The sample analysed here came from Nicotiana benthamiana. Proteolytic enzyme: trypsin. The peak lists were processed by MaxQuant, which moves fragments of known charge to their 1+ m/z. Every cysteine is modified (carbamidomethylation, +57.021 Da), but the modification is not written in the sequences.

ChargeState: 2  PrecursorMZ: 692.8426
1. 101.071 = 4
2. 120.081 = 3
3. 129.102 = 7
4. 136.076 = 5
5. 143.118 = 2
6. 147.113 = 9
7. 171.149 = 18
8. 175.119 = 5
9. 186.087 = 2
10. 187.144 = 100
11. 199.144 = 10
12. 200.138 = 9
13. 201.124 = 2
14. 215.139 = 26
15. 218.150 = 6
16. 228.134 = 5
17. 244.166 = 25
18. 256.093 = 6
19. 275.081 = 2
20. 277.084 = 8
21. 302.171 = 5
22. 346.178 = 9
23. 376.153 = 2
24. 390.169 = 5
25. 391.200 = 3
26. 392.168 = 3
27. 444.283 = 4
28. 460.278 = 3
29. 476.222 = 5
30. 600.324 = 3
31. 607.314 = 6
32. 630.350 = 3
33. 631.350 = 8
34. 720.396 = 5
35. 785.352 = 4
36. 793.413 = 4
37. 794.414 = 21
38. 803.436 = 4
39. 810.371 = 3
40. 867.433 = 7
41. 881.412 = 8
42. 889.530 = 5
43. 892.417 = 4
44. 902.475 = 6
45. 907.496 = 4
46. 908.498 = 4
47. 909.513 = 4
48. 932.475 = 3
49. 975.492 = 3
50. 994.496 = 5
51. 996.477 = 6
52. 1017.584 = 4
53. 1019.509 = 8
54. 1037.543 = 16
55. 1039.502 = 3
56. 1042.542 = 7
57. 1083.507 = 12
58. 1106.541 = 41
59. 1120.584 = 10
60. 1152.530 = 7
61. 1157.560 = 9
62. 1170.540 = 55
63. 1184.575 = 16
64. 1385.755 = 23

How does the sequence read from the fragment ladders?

The precursor, m/z 692.8426 with charge state 2+, has neutral mass 1383.671 Da.

y series, C-terminal residue first, counted from water plus a proton (19.018):
y1 147.113: +128.095 = K
y2 218.150: +71.037 = A
y4 460.278: +242.128 = a mass that would fit E + L/I, or K + N
y5 607.314: +147.036 = M(+15.99)
y6 720.396: +113.082 = L/I
y7 867.433: +147.037 = M(+15.99)
y8 996.477: +129.044 = E
y9 1083.507: +87.030 = S
y10 1170.540: +87.033 = S
What remains between the final y ion and the whole peptide (MH+)? 214.14 = a mass that would fit L/I + T

b ladder from the N-terminus, baseline proton = 1.007:
b2 215.139: +214.132 = a mass that would fit L/I + T
b3 302.171: +87.032 = S

Together the steps give [gap 214.132]SSEM(ox)LM(ox)[gap 242.128]AK, with each open stretch written as its mass. Any L could be I.

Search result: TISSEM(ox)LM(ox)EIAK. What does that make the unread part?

Gap 214.132 -> TI (214.132)
Gap 242.128 -> EI (242.127)
Its calculated mass is 1383.663 Da, and the precursor gives 1383.671.

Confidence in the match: 0.90
Explained peaks: 147.113 is y1+, 218.150 is y2+, 460.278 is y4+, 607.314 is y5+, 720.396 is y6+, 867.433 is y7+, 996.477 is y8+, 1083.507 is y9+, 1170.540 is y10+, 215.139 is b2+, 302.171 is b3+, 129.102 is y1-H2O+, 200.138 is y2-H2O+, 201.124 is y2-NH3+, 803.436 is y7-CH4SO+, 932.475 is y8-CH4SO+, 1019.509 is y9-CH4SO+, 1106.541 is y10-CH4SO+, 1152.530 is y10-H2O+, 187.144 is a2+, 277.084 is int(EM(ox)), 390.169 is int(EM(ox)L)